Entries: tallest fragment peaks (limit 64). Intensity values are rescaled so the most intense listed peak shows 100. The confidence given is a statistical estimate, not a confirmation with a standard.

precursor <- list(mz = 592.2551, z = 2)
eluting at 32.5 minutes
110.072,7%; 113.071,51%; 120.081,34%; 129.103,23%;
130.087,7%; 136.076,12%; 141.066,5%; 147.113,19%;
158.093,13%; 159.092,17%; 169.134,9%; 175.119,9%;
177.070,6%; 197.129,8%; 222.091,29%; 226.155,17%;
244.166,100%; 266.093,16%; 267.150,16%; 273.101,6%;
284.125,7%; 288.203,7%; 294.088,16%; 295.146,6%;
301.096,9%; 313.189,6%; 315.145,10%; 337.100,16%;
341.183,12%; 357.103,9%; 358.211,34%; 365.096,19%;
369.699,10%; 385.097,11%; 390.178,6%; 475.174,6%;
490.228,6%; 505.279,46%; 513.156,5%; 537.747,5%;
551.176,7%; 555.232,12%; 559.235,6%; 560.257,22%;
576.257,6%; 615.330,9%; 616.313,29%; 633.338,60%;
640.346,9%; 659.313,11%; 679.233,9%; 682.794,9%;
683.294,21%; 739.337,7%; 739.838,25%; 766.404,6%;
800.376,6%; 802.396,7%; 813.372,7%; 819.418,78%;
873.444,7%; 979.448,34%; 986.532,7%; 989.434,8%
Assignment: [Carbamidomethyl]-M[Oxidation]C[Carbamidomethyl]WQFNPK - 0.90
Error: +0.5 ppm | Share of listed intensity explained: 61% | Bonds covered: 7 of 7 | Source protein: Insulin receptor (INSR, P06213) | Taxon: Homo sapiens
Fragment matches: Imm-F (120.081), y1-H2O (129.103), y1-NH3 (130.087), y1 (147.113), Imm-W (159.092), a1 (177.070), y2-H2O (226.155), y2 (244.166), b2-CH4SO (301.096), int(WQ) (315.145), a2 (337.100), y3-NH3 (341.183), y3 (358.211), b2 (365.096), int(QFN) (390.178), int(C[Carbamidomethyl]WQ) (475.174), y7 2+ (490.228), y4 (505.279), b3 (551.176), parent-CH4SO 2+ (560.257), int(WQFN) (576.257), y5-NH3 (616.313), y5 (633.338), b4 (679.233), y6-NH3 (802.396), y6 (819.418), y7 (979.448)

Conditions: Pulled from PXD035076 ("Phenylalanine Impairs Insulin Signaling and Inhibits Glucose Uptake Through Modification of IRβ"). The sample analysed here came from Homo sapiens. Sample details: strain: HepG2; material: cells; genotype: ectopic expression of FLAG-tagged insulin receptor; extract: anti-FLAG immunoprecipitation of insulin receptor, on-bead trypsin digest. Peptides were produced with trypsin as the protease. The spectra come from Orbitrap Fusion Lumos, and fragmentation was by HCD.